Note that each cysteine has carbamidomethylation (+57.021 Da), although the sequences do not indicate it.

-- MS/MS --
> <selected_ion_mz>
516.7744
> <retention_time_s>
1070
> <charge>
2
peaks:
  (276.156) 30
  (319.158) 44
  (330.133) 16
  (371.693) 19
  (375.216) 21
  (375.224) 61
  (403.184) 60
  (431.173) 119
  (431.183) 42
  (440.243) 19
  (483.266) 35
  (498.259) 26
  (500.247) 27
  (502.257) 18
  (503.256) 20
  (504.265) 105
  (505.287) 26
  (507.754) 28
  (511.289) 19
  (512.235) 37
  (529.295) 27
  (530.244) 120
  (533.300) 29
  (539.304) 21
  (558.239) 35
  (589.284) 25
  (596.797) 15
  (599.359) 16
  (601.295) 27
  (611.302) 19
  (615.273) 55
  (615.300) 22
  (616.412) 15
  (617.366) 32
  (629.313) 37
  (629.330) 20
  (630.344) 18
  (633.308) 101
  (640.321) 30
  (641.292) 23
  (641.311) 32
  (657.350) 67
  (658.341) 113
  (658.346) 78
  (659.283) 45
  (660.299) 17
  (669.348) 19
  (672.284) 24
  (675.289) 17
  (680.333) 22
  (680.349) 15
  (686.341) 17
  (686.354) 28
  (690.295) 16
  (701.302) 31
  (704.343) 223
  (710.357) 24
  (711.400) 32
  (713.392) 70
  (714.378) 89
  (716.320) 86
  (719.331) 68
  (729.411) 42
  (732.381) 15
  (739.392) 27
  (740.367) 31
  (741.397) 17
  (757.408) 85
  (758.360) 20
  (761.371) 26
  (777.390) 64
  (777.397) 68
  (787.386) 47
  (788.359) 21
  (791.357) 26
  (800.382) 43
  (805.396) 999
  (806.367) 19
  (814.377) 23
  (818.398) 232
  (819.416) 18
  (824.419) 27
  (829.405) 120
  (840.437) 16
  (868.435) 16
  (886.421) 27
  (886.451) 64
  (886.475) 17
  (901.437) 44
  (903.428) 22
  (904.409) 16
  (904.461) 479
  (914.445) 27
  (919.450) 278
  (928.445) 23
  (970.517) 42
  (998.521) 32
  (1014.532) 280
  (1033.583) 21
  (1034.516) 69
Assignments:
- 276.156: y2
- 375.224: y3
- 504.265: y4
- 633.308: y5
- 704.343: y6
- 805.396: y7
- 904.461: y8
- 529.295: b5
- 658.341: b6
- 757.408: b7
- 886.451: b8
- 615.300: y5-H2O
- 686.341: y6-H2O
- 787.386: y7-H2O
- 788.359: y7-NH3
- 511.289: b5-H2O
- 641.311: b6-NH3
- 739.392: b7-H2O
- 868.435: b8-H2O
- 630.344: a6
- 729.411: a7
- 431.173: int(TAEE)
Interpretation: KVTAEEVEK
Certainty: 90%
PTMs: none
Error: -15.1 ppm
Share of listed intensity explained: 44%
Bonds covered: 8 of 8
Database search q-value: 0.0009

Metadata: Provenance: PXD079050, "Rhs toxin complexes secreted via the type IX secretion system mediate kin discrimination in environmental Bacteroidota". Material from Chryseobacterium nematophagum was analysed. Sample details: material: culture supernatant (secreted proteins); genotype: wild type; time: overnight culture; extract: TCA precipitation. The digestion used trypsin. Spectrometer: timsTOF HT.